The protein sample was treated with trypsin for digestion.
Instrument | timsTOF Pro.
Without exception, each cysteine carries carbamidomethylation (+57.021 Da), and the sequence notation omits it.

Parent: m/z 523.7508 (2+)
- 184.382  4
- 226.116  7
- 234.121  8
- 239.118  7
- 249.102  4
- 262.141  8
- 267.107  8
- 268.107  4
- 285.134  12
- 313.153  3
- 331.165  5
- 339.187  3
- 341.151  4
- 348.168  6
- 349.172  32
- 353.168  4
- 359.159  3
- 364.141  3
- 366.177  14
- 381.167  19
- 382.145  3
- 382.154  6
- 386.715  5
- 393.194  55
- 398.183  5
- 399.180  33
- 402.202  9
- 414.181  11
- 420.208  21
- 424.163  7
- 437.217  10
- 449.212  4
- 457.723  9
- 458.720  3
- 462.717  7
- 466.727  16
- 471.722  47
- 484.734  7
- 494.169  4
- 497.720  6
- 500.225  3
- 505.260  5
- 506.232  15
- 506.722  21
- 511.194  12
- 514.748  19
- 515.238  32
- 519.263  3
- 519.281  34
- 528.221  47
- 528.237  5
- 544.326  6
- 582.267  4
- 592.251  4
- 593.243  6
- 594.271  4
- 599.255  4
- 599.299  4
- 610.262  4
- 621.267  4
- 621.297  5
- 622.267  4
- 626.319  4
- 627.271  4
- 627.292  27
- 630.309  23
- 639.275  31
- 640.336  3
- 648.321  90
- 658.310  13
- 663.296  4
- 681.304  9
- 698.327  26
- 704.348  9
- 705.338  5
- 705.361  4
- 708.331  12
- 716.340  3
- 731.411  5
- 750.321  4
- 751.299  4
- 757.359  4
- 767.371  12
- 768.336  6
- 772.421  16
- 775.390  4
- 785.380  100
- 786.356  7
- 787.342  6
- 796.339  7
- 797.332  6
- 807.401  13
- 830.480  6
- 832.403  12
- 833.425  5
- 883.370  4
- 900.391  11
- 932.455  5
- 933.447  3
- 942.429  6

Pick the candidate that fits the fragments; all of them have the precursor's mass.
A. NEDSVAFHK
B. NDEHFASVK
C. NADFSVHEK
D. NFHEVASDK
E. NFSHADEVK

D - NFHEVASDK. Matched fragment ions of the b and y series: 4 for A, 3 for B, 3 for C, 14 for D and 5 for E.

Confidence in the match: secure, 99%
Fragment assignments: 262.141 [y2]; 349.172 [y3]; 420.208 [y4]; 519.281 [y5]; 648.321 [y6]; 785.380 [y7]; 393.194 [y7²⁺]; 932.455 [y8]; 466.727 [y8²⁺]; 399.180 [b3]; 528.221 [b4]; 627.292 [b5]; 698.327 [b6]; 900.391 [b8]; 331.165 [y3-H2O]; 402.202 [y4-H2O]; 630.309 [y6-H2O]; 767.371 [y7-H2O]; 457.723 [y8-H2O²⁺]; 381.167 [b3-H2O]; 382.154 [b3-NH3]; 511.194 [b4-NH3]; 610.262 [b5-NH3]; 681.304 [b6-NH3]; 341.151 [b6-NH3²⁺]; 768.336 [b7-NH3]; 883.370 [b8-NH3]; 234.121 [a2]; 500.225 [a4]; 599.299 [a5]; 514.748 [p-H2O²⁺]; 515.238 [p-NH3²⁺]; 267.107 [HE internal]; 285.134 [FH internal]; 348.168 [HEV-H2O internal]; 366.177 [HEV internal]; 414.181 [FHE internal]; 437.217 [HEVA internal]